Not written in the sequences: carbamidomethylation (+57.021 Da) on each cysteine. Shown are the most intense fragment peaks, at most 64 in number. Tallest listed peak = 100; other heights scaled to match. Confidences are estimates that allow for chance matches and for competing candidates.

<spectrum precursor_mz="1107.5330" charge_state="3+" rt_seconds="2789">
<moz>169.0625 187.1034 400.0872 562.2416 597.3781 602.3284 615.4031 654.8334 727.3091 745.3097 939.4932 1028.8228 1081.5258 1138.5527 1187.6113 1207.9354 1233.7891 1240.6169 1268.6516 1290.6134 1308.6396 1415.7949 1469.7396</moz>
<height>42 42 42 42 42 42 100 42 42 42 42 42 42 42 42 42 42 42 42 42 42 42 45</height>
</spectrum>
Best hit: NWTDDLCYGTGAVYLLGLGIGGAYGMQEGLR - tentative
Matched peaks: 602.3284: y5, 654.8334: y13^2, 727.3091: b6-H2O, 745.3097: b6, 1081.5258: y10, 1138.5527: y11, 1290.6134: y13-H2O, 1308.6396: y13

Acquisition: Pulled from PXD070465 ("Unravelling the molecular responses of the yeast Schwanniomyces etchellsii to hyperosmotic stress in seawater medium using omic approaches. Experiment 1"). Sample details: organism: Schwanniomyces etchellsii; strain: CECT 11406; material: yeast cells. Digestion enzyme: trypsin. Instrument | TripleTOF 6600+.